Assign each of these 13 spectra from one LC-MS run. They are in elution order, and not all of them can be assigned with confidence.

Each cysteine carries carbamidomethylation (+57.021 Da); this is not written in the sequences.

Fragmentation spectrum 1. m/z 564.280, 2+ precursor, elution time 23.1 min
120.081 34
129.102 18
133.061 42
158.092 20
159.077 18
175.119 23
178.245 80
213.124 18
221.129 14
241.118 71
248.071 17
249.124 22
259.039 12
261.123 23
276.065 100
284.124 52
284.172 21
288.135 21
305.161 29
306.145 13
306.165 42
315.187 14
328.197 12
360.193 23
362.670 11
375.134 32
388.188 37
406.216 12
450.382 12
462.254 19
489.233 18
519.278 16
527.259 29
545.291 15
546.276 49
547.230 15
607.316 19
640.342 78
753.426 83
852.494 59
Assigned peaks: 284.172 -> y2+ +HK | 527.259 -> y4+ +NE | 640.342 -> y5+ +L | 753.426 -> y6+ +I | 852.494 -> y7+ +V | 276.065 -> b2+ +DC | 375.134 -> b3+ +V | 129.102 -> y1-H2O+ | 248.071 -> a2+
Possible peptides:
  DCVILNEHK, 99%
Modified residues: only the fixed ones
Intensity explained: 35%
Precursor neutral mass: 1126.545 Da

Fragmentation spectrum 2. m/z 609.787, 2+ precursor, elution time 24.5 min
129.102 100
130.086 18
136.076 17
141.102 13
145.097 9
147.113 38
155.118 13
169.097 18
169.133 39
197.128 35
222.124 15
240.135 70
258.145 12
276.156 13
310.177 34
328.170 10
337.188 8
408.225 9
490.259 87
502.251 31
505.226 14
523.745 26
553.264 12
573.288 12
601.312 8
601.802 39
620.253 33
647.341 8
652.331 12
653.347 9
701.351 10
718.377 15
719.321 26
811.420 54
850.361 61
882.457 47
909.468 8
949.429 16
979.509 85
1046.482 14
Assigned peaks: 147.113 -> y1+ +K | 276.156 -> y2+ +E | 505.226 -> y4+ +DN | 620.253 -> y5+ +D | 719.321 -> y6+ +V | 850.361 -> y7+ +M | 949.429 -> y8+ +V | 1046.482 -> y9+ +P | 523.745 -> y9++ | 129.102 -> y1-H2O+ | 130.086 -> y1-NH3+ | 258.145 -> y2-H2O+ | 145.097 -> a2+ | 328.170 -> int PVM
Possible peptides:
  ATPVMVDDNEK, 99%
Modified residues: none
Intensity explained: 35%
Precursor neutral mass: 1217.559 Da

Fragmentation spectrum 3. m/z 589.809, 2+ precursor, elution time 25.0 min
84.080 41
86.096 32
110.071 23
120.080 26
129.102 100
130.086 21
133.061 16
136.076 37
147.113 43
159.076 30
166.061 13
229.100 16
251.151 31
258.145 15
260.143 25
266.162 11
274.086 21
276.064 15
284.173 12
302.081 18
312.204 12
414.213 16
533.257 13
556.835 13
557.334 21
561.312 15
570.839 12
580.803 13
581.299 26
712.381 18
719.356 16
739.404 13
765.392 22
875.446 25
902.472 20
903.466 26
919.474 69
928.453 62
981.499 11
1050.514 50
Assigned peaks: 147.113 -> y1+ +K | 719.356 -> y6+ | 919.474 -> y8+ +SL | 1050.514 -> y9+ +M | 260.143 -> b2+ +KM | 903.466 -> b8+ | 129.102 -> y1-H2O+ | 130.086 -> y1-NH3+ | 258.145 -> y2-H2O+ | 580.803 -> precursor-H2O++ | 581.299 -> precursor-NH3++ | 84.080 -> immonium K-NH3 | 86.096 -> immonium L/I
Possible peptides:
  KMSLNELSEK, 99%
Modified residues: none
Intensity explained: 47%
Precursor neutral mass: 1177.603 Da

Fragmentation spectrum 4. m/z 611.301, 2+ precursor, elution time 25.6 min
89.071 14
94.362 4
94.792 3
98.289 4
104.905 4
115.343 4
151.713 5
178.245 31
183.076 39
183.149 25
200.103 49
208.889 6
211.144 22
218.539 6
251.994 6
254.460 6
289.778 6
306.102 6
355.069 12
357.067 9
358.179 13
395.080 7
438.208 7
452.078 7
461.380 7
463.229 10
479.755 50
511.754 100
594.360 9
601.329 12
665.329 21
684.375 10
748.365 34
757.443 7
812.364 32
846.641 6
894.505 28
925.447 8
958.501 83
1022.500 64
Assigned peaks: 665.329 -> y5+ | 812.364 -> y6+ +M(+15.99) | 925.447 -> y7+ +L | 463.229 -> y7++ | 1022.500 -> y8+ +P | 511.754 -> y8++ | 200.103 -> b2+ +AQ | 601.329 -> y5-CH4SO+ | 748.365 -> y6-CH4SO+ | 958.501 -> y8-CH4SO+ | 479.755 -> y8-CH4SO++ | 183.076 -> b2-NH3+ | 183.149 -> int PL-CO | 211.144 -> int PL | 358.179 -> int PLM(+15.99)
Possible peptides:
  AQPLM(+15.99)TEIM(+15.99)R, 90%
Modified residues: oxidation on M5 and oxidation on M9
Intensity explained: 72%
Precursor neutral mass: 1220.587 Da

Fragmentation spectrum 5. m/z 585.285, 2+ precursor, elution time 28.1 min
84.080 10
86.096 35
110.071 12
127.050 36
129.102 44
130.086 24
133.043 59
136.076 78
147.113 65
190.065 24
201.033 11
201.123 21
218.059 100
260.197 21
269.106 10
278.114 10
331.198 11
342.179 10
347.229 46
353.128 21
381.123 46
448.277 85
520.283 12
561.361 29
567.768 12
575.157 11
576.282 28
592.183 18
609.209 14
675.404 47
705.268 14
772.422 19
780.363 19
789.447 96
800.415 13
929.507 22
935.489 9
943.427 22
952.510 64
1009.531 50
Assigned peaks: 147.113 -> y1+ +K | 260.197 -> y2+ +L | 347.229 -> y3+ +S | 448.277 -> y4+ +T | 561.361 -> y5+ +I | 675.404 -> y6+ +N | 789.447 -> y7+ +N | 952.510 -> y8+ +Y | 1009.531 -> y9+ +G | 218.059 -> b2+ +CG | 381.123 -> b3+ +Y | 609.209 -> b5+ +NN | 129.102 -> y1-H2O+ | 130.086 -> y1-NH3+ | 772.422 -> y7-NH3+ | 935.489 -> y8-NH3+ | 592.183 -> b5-NH3+ | 705.268 -> b6-NH3+ | 133.043 -> a1+ | 190.065 -> a2+ | 353.128 -> a3+ | 576.282 -> precursor-H2O++ | 201.123 -> int SL | 278.114 -> int YN | 342.179 -> int NNI | 84.080 -> immonium K-NH3 | 86.096 -> immonium L/I | 136.076 -> immonium Y
Possible peptides:
  CGYNNITSLK, 99%
Modified residues: only the fixed ones
Intensity explained: 85%
Precursor neutral mass: 1168.555 Da

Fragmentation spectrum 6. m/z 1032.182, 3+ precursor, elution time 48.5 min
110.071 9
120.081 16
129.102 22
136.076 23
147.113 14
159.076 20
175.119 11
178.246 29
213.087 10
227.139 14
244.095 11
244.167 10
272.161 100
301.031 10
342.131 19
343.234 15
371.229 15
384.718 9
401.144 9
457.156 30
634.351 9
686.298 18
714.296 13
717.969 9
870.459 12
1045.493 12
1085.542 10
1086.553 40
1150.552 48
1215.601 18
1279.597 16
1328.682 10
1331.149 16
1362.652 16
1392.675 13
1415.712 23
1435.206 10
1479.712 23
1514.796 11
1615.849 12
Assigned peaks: 147.113 -> y1+ +K | 634.351 -> y5+ | 1150.552 -> y10+ | 1279.597 -> y11+ +E | 1392.675 -> y12+ +L | 1479.712 -> y13+ +S | 1362.652 -> y25++ | 159.076 -> b2+ +TG | 272.161 -> b3+ +L | 371.229 -> b4+ +V | 1415.712 -> b14+ | 129.102 -> y1-H2O+ | 1086.553 -> y10-CH4SO+ | 1215.601 -> y11-CH4SO+ | 1328.682 -> y12-CH4SO+ | 244.167 -> a3+ | 343.234 -> a4+ | 213.087 -> int PD | 342.131 -> int PDE | 457.156 -> int PDED | 120.081 -> immonium F
Possible peptides:
  TGLVPDEDTGVLFATVSLEPGM(+15.99)SQTETRK, 90%
Modified residues: oxidation on M22
Intensity explained: 66%
Precursor neutral mass: 3093.524 Da

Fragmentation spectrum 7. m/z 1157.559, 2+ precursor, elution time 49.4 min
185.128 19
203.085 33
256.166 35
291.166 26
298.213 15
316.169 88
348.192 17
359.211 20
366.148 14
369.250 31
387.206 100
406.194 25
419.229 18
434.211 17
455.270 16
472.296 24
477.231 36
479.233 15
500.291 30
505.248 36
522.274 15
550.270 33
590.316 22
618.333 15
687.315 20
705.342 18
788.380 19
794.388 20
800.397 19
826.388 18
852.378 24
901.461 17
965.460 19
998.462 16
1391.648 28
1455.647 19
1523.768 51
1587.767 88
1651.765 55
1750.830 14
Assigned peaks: 291.166 -> y3+ +SGK | 406.194 -> y4+ +D | 477.231 -> y5+ +A | 590.316 -> y6+ +I | 705.342 -> y7+ +D | 852.378 -> y8+ +M(+15.99) | 965.460 -> y9+ +I | 1455.647 -> y13+ | 1651.765 -> y15+ +PV | 826.388 -> y15++ | 203.085 -> b2+ +MA | 316.169 -> b3+ +L | 387.206 -> b4+ +A | 500.291 -> b5+ +L | 788.380 -> y8-CH4SO+ | 901.461 -> y9-CH4SO+ | 1391.648 -> y13-CH4SO+ | 1587.767 -> y15-CH4SO+ | 794.388 -> y15-CH4SO++ | 1750.830 -> y16-CH4SO+ | 359.211 -> a4+ | 472.296 -> a5+ | 185.128 -> int AL | 256.166 -> int ALA | 298.213 -> int LAL | 348.192 -> int ALY | 369.250 -> int ALAL | 687.315 -> int PVSM(+15.99)QQ
Possible peptides:
  MALALYPVSM(+15.99)QQIM(+15.99)DIADSGK, 99%
Modified residues: oxidation on M10 and oxidation on M14
Intensity explained: 77%
Precursor neutral mass: 2313.103 Da

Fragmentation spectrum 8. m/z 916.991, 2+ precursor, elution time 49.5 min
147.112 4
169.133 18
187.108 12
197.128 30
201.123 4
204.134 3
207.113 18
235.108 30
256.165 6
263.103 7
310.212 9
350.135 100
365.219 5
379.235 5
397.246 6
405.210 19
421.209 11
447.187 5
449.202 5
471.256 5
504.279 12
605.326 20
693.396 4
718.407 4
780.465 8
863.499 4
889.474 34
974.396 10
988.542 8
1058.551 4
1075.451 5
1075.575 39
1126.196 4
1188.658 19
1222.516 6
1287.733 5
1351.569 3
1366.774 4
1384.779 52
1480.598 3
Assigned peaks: 147.112 -> y1+ +K | 204.134 -> y2+ +G | 405.210 -> y5+ +GGS | 504.279 -> y6+ +V | 605.326 -> y7+ +T | 718.407 -> y8+ +I | 889.474 -> y10+ +GN | 988.542 -> y11+ +V | 1075.575 -> y12+ +S | 1188.658 -> y13+ +I | 1287.733 -> y14+ +V | 1384.779 -> y15+ +P | 235.108 -> b2+ +SF | 350.135 -> b3+ +D | 449.202 -> b4+ +V | 187.108 -> y2-NH3+ | 1058.551 -> y12-NH3+ | 1366.774 -> y15-H2O+ | 207.113 -> a2+ | 421.209 -> a4+ | 169.133 -> int VP-CO | 197.128 -> int VP | 201.123 -> int IS | 263.103 -> int FD | 310.212 -> int PVI | 397.246 -> int PVIS
Possible peptides:
  SFDVPVISVGNITVGGSGK, 99%
Modified residues: none
Intensity explained: 87%
Organism: Prevotella intermedia
Precursor neutral mass: 1831.967 Da

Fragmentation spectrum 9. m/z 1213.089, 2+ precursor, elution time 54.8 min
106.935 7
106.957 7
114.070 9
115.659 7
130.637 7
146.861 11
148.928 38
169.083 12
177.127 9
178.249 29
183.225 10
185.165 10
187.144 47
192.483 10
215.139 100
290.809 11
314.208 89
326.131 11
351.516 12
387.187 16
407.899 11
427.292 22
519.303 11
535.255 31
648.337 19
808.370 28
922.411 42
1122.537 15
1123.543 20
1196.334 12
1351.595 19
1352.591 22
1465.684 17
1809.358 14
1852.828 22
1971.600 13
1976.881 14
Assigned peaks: 535.255 -> y4+ | 648.337 -> y5+ +L | 808.370 -> y6+ +C | 922.411 -> y7+ +N | 1122.537 -> y9+ +TV | 1351.595 -> y11+ +ND | 215.139 -> b2+ +TI | 314.208 -> b3+ +V | 427.292 -> b4+ +I | 387.187 -> y3-NH3+ | 187.144 -> a2+ | 1123.543 -> y9+ isotope | 1352.591 -> y11+ isotope
Possible peptides:
  TIVIFGGDSALNDTVNCLMQEK, 90%
Modified residues: only the fixed ones
Intensity explained: 60%
Precursor neutral mass: 2424.163 Da

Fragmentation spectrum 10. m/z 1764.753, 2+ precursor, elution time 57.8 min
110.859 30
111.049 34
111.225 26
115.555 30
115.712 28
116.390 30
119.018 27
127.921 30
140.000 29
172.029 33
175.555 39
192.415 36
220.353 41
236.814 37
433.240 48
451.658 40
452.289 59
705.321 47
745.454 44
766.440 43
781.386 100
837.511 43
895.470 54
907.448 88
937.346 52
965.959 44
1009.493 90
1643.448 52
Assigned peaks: 433.240 -> y4+ | 781.386 -> y7+ +SNF | 1009.493 -> y9+ +DL | 705.321 -> b6+
Possible peptides:
  FNTENVTDM(+15.99)GSM(+15.99)FNFCSGFTSLDLSNFNTAK, 60%
  anything else, 40%
Precursor neutral mass: 3527.491 Da

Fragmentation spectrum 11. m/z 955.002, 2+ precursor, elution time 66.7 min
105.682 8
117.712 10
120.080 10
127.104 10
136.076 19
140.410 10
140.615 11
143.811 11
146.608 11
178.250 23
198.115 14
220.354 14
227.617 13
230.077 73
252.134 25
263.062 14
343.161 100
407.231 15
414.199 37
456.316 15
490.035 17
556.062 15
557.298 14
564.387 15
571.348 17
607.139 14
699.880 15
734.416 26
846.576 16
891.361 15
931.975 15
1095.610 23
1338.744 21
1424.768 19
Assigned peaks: 407.231 -> y3+ +LM(+15.99)K | 734.416 -> y6+ +VDI | 1095.610 -> y9+ +FTI | 1424.768 -> y12+ +SLE | 230.077 -> b2+ +ND | 343.161 -> b3+ +L | 414.199 -> b4+ +A | 456.316 -> y4-CH4SO+ | 571.348 -> y5-CH4SO+ | 120.080 -> immonium F
Possible peptides:
  NDLAASLEFTIVDILM(+15.99)K, 90%
Modified residues: oxidation on M16
Intensity explained: 49%
Organism: Prevotella intermedia
Precursor neutral mass: 1907.989 Da

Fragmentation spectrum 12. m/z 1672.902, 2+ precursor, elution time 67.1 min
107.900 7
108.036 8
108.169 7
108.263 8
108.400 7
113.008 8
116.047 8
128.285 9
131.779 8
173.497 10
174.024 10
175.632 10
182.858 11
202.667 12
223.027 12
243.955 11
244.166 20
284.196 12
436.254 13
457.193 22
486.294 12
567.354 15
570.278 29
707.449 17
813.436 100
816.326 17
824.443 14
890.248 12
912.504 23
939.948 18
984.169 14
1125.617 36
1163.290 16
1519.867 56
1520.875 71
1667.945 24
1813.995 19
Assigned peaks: 244.166 -> y2+ +PK | 486.294 -> y4+ +EL | 813.436 -> y7+ +PTE | 912.504 -> y8+ +V | 1125.617 -> y11+ +GGV | 1519.867 -> y15+ | 1813.995 -> y17+ +FF | 284.196 -> b3+ +AVL | 567.354 -> b6-H2O+ | 824.443 -> b9-H2O+ | 457.193 -> int PTEE | 570.278 -> int PTEEL | 1520.875 -> y15+ isotope
Possible peptides:
  AVLSTIAGETCDSIIFFPLALGGVVPTEELPK, 90%
Modified residues: only the fixed ones
Intensity explained: 61%
Precursor neutral mass: 3343.789 Da

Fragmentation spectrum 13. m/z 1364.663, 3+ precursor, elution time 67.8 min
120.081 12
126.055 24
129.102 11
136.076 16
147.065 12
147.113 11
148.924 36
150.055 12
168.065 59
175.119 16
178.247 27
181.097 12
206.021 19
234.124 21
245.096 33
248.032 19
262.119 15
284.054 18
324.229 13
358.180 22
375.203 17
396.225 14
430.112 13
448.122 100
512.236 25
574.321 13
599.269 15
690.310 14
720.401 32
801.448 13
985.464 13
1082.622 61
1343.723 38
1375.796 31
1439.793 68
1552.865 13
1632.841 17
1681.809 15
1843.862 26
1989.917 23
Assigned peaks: 147.113 -> y1+ +K | 574.321 -> y5+ | 801.448 -> y7+ +NI | 1082.622 -> y10+ +PLA | 1439.793 -> y13+ +PM(+15.99)L | 720.401 -> y13++ | 1552.865 -> y14+ +L | 262.119 -> b2+ +NF | 375.203 -> b3+ +L | 690.310 -> b6+ +EGE | 129.102 -> y1-H2O+ | 1375.796 -> y13-CH4SO+ | 245.096 -> b2-NH3+ | 358.180 -> b3-NH3+ | 234.124 -> a2+ | 324.229 -> int ILP | 396.225 -> int PLAN | 120.081 -> immonium F | 136.076 -> immonium Y
Possible peptides:
  NFLEGEPYSTIEQTYEM(+15.99)YSQILPM(+15.99)LPLANINELAK, 90%
Modified residues: oxidation on M17 and oxidation on M24
Intensity explained: 44%
Precursor neutral mass: 4090.967 Da

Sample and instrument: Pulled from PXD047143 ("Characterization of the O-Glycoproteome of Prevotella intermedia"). Species of origin: Prevotella intermedia ATCC 25611 = DSM 20706. Recorded for this sample: strain: ATCC 25611. enzyme=trypsin. Recorded on Orbitrap Fusion Lumos.